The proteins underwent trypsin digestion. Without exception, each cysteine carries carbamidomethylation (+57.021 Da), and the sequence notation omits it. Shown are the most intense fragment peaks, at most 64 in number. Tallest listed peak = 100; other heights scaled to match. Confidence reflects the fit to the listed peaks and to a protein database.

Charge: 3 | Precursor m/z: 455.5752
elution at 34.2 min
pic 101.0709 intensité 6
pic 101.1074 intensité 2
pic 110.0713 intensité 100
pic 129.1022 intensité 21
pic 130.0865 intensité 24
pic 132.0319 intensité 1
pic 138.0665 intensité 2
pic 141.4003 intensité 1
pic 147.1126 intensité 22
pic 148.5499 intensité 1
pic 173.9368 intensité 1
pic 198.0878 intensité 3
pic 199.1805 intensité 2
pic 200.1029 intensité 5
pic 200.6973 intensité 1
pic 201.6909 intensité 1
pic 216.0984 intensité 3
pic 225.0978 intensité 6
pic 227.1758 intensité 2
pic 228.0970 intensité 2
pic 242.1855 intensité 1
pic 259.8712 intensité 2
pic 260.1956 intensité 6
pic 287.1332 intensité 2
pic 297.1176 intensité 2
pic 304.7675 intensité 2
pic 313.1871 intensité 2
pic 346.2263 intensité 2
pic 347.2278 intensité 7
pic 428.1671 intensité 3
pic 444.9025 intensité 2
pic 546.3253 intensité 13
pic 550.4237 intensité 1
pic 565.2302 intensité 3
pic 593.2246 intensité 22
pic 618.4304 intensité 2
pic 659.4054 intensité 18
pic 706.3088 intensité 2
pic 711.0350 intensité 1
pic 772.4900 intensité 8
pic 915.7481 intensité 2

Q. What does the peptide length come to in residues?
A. Length: 12 residues.

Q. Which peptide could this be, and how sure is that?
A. HSCAHLLAQSLK [99%]

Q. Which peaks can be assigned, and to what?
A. {"147.1126": "y1", "260.1956": "y2", "347.2278": "y3", "546.3253": "y5", "659.4054": "y6", "772.4900": "y7", "225.0978": "b2", "593.2246": "b5", "297.1176": "b5(2+)", "706.3088": "b6", "129.1022": "y1-H2O", "130.0865": "y1-NH3", "242.1855": "y2-H2O", "565.2302": "a5", "198.0878": "QS-H2O internal", "199.1805": "LL-CO internal", "200.1029": "AQ internal", "216.0984": "QS internal", "227.1758": "LL internal", "287.1332": "AQS internal", "313.1871": "LAQ internal", "101.0709": "Q immonium", "101.1074": "K immonium", "110.0713": "H immonium"}

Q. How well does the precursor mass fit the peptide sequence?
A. The error is +0.5 ppm, given a calculated m/z of 455.5750.

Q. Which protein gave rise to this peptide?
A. Threonine--tRNA ligase (thrS, P56071, Helicobacter pylori), residues 52 to 63.

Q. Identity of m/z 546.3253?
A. The peak at m/z 546.3253 is assigned to y5, which represents the last 5 residues (AQSLK), charge 1+.

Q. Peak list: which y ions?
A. y1, y2, y3, y5, y6 and y7.